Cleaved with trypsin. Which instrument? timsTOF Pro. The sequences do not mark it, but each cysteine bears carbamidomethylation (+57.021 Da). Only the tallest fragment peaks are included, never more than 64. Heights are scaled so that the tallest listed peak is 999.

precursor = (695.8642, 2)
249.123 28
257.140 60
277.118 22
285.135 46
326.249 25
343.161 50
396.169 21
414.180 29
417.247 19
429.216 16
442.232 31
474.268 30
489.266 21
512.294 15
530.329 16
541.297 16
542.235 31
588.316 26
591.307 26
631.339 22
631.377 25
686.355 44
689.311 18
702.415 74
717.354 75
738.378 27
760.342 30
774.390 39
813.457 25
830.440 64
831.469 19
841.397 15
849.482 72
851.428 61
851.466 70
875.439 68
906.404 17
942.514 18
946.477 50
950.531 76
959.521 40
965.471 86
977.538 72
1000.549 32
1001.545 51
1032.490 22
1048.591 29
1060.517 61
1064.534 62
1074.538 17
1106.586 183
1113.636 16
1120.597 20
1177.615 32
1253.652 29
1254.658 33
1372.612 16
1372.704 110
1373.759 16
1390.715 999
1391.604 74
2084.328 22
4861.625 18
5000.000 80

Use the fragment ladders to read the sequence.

Taking the precursor at m/z 695.8642 with its charge of 2+, we get a neutral mass of 1389.714 Da.

y ions in order from the C-terminus, measured from water plus a proton (19.018):
y ion 417.247: +398.229 = a gap of unknown composition
y ion 530.329: +113.082 = L/I
y ion 631.377: +101.048 = T
y ion 702.415: +71.038 = A
y ion 849.482: +147.067 = F
y ion 977.538: +128.056 = Q
y ion 1106.586: +129.048 = E
y ion 1253.652: +147.066 = F
Last y -> MH+ (whole peptide): 137.07 = H

b series, reading in from the N-terminus, initial value a proton (1.007):
b2 285.135: +284.128 = tentatively F + H, order unknown
b3 414.180: +129.045 = E
b4 542.235: +128.055 = Q
b6 760.342: +218.107 = tentatively A + F, order unknown

Sequence with mass gaps: HFEQFATL<gap 398.229>. I and L are not distinguished.

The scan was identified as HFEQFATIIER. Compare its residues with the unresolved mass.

The gap of 398.229 is IER, calculated 398.228.
Its calculated mass is 1389.704 Da, and the precursor gives 1389.714.

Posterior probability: 99%
Ion assignments: 257.140 [a2]; 285.135 [b2]; 396.169 [b3-18]; 414.180 [b3]; 417.247 [y3]; 530.329 [y4]; 542.235 [b4]; 631.377 [y5]; 702.415 [y6]; 760.342 [b6]; 831.469 [y7-18]; 849.482 [y7]; 977.538 [y8]; 1106.586 [y9]; 1253.652 [y10]; 1254.658 [y10 isotope]; 1390.715 [parent]